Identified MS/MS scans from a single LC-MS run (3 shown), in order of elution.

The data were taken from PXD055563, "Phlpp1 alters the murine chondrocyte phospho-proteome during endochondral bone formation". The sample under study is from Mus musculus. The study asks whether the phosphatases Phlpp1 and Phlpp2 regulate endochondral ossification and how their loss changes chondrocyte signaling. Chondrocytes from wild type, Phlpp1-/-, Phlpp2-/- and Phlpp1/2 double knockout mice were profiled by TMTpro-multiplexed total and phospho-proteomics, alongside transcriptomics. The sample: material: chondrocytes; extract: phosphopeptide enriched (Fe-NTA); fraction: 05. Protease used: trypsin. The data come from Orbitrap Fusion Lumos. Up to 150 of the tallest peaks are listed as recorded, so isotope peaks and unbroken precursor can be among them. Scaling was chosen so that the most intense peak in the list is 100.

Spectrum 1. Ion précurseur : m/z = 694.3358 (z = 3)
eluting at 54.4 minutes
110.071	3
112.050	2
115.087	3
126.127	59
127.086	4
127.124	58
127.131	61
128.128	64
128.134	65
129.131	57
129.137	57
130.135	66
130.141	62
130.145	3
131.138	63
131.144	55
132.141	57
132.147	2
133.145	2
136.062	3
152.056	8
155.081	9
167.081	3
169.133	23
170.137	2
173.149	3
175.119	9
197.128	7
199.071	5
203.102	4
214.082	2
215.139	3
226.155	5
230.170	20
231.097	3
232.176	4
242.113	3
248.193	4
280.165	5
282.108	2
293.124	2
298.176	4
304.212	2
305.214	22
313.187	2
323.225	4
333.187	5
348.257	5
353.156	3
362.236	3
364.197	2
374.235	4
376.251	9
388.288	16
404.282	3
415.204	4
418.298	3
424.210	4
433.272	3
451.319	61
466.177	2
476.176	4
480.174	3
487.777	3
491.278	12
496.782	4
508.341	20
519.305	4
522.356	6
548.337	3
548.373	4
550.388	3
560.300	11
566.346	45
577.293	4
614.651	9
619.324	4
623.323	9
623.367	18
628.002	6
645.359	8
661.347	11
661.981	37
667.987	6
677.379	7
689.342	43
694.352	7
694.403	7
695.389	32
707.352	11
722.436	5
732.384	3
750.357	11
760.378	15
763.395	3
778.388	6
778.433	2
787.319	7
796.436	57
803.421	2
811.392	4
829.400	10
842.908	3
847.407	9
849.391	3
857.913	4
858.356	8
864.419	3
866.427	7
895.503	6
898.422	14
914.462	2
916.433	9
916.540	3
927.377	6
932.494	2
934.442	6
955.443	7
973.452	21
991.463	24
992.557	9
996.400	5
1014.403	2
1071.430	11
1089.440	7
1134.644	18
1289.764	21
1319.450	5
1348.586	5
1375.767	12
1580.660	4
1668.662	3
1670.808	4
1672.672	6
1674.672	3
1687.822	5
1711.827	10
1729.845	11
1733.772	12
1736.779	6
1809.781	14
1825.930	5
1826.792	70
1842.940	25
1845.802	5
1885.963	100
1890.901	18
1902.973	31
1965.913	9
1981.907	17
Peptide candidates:
* (tmtpro)-ADS(ph)EASSGPVTEDK(tmtpro), 99%
Chemical formula: C71[13C]14H140N17[15N]4O36P | Matched intensity: 55% | Measured neutral mass: 2079.986 Da
Ion assignments: 130.14 tag reporter, 128.13 tag reporter, 128.13 tag reporter, 131.14 tag reporter, 130.14 tag reporter, 127.13 tag reporter, 451.32 y1, 126.13 tag reporter, 127.12 tag reporter, 129.14 tag reporter, 132.14 tag reporter, 796.44 y4, 129.13 tag reporter, 131.14 tag reporter, 566.35 y2, 689.34 b4-98, 991.46 b8-98, 305.21 tag ion, 760.38 b5-98, 491.28 b2, 560.30 b3-98, 1071.43 b8-18, 376.25 b1, 847.41 b6-98, 992.56 y6, 858.36 b5, 787.32 b4, 1089.44 b8, 677.38 y3-18, 934.44 b7-98, 895.50 y5, 927.38 b6-18, 280.17 internal-PVT-18, 348.26 a1, 298.18 internal-PVT, 496.78 y6^2+, 487.78 y6-18^2+, 548.34 y2-18, 130.15 tag reporter, 242.11 internal-SGP, 1014.40 b7-18, 132.15 tag reporter, 133.15 tag reporter, 778.43 y4-18

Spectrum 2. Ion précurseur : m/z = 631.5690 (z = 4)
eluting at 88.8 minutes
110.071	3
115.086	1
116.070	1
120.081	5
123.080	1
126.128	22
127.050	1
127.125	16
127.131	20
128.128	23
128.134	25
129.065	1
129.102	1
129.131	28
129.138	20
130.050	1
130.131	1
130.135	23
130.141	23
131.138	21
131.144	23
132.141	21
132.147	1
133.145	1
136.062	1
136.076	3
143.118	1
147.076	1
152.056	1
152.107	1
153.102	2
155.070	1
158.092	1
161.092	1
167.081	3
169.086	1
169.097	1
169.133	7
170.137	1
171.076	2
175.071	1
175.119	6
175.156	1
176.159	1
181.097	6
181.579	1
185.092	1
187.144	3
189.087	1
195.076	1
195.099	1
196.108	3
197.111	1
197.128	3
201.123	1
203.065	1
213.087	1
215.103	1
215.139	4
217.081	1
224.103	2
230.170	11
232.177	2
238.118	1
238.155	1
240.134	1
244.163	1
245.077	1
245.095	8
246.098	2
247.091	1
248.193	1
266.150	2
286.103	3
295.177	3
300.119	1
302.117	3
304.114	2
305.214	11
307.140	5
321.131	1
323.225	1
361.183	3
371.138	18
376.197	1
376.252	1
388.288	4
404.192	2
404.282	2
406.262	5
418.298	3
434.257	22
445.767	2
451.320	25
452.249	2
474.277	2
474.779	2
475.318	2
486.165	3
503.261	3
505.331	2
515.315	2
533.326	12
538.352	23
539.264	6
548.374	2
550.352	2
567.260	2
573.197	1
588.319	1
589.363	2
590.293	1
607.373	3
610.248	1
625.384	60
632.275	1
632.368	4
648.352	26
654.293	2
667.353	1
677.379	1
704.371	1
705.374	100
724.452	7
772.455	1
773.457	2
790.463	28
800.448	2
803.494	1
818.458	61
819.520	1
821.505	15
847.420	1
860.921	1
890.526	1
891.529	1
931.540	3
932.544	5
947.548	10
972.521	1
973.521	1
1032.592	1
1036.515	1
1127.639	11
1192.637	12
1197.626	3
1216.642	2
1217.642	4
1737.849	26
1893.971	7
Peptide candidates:
* (tmtpro)-EVDGLLTSDPM(ox)GS(ph)PVSSK(tmtpro), 99%
Chemical formula: C92[13C]14H178N21[15N]4O40PS | Matched intensity: 76% | Measured neutral mass: 2522.247 Da
Ion assignments: 705.37 b4, 818.46 b5, 625.38 y3, 129.13 tag reporter, 790.46 a5, 648.35 b3, 128.13 tag reporter, 451.32 y1, 128.13 tag reporter, 538.35 y2, 130.14 tag reporter, 131.14 tag reporter, 130.14 tag reporter, 434.26 b1, 126.13 tag reporter, 131.14 tag reporter, 132.14 tag reporter, 127.13 tag reporter, 129.14 tag reporter, 127.13 tag reporter, 821.51 y5, 533.33 b2, 305.21 tag ion, 947.55 y7-98, 245.10 internal-PM(ox), 724.45 y4, 169.13 internal-PV-28, 406.26 a1, 215.14 internal-LT, 187.14 internal-LT-28, 302.12 internal-PM(ox)G, 607.37 y3-18, 931.54 b6, 286.10 internal-TSD-18, 197.13 internal-PV, 505.33 a2, 515.32 b2-18, 171.08 internal-TS-18, 474.28 y7-98^2+, 800.45 b5-18, 445.77 y6-98^2+, 304.11 internal-TSD, 1216.64 b9-18, 246.10 internal-PM(ox) M+1, 185.09 internal-DP-28, 132.15 tag reporter, 175.07 internal-SS, 170.14 internal-PV-28 M+1, 215.10 internal-VD, 189.09 internal-TS, 300.12 internal-SDP, 890.53 y6-98, 147.08 internal-SS-28, 161.09 internal-TS-28, 677.38 a4, 133.15 tag reporter, 130.13 tag reporter, 803.49 y5-18, 213.09 internal-DP, 1032.59 b7, 203.07 internal-SD

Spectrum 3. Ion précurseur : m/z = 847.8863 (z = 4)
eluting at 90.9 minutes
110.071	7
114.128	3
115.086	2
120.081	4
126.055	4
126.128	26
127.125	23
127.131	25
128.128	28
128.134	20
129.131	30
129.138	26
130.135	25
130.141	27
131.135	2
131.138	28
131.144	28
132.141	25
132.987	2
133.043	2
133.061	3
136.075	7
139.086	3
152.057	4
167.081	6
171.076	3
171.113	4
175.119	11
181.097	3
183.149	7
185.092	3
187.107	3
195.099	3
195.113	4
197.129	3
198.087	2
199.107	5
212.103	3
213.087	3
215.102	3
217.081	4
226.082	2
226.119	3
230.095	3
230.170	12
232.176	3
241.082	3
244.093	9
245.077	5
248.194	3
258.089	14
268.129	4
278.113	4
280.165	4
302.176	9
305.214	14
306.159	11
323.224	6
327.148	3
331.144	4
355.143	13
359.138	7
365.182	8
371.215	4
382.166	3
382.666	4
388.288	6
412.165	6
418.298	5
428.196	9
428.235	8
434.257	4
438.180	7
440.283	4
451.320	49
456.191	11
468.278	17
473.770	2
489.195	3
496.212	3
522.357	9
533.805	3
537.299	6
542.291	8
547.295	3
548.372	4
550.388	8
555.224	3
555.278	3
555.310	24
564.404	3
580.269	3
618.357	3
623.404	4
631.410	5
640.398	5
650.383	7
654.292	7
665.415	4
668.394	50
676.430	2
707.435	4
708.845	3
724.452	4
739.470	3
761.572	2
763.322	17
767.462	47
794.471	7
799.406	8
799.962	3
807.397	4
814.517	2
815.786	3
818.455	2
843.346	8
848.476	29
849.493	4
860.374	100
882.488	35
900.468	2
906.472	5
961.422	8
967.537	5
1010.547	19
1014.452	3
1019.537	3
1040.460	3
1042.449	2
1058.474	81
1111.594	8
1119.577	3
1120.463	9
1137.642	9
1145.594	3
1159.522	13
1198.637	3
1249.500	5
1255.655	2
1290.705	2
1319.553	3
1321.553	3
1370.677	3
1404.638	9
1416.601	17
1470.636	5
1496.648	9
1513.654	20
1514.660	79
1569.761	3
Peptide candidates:
* (tmtpro)-YSLVDQTSGDQS(ph)PLPPC(cam)TPTPPC(cam)AEMR, 85%
* (tmtpro)-YSLVDQTS(ph)GDQSPLPPC(cam)TPTPPC(cam)AEMR, 10%
The fragments leave the site open.
Chemical formula: C134[13C]7H224N35[15N]2O51PS3 | Matched intensity: 64% | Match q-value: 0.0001 | Measured neutral mass: 3387.516 Da
Ion assignments (best match): 860.37 y7, 1058.47 y9, 668.39 b3, 767.46 b4, 882.49 b5, 129.13 tag reporter, 128.13 tag reporter, 131.14 tag reporter, 131.14 tag reporter, 130.14 tag reporter, 126.13 tag reporter, 129.14 tag reporter, 127.13 tag reporter, 132.14 tag reporter, 130.14 tag reporter, 555.31 b2, 127.13 tag reporter, 128.13 tag reporter, 1513.65 y13, 1010.55 b6, 1416.60 y12, 468.28 b1, 763.32 y6, 258.09 internal-PC(cam), 305.21 tag ion, 355.14 internal-PPC(cam), 1159.52 y10, 456.19 internal-PPC(cam)T, 306.16 y2, 175.12 y1, 244.09 internal-DQ, 1111.59 b7, 843.35 y7-17, 961.42 y8, 654.29 internal-PPC(cam)TPT, 359.14 internal-PC(cam)T, 136.08 Y immonium, 650.38 b3-18, 537.30 b2-18, 640.40 a3, 199.11 internal-TP, 195.11 internal-PP, 440.28 a1, 171.11 internal-TP-28, 555.22 internal-PPC(cam)AE, 580.27 y10^2+, 230.10 internal-PC(cam)-28, 382.17 y6^2+, 1319.55 y11, 1198.64 b8, 1040.46 y9-18, 215.10 internal-VD, 1370.68 b10, 739.47 a4, 187.11 internal-VD-28, 181.10 internal-TP-18, 131.14 tag reporter, 133.04 C(cam) immonium, 1255.66 b9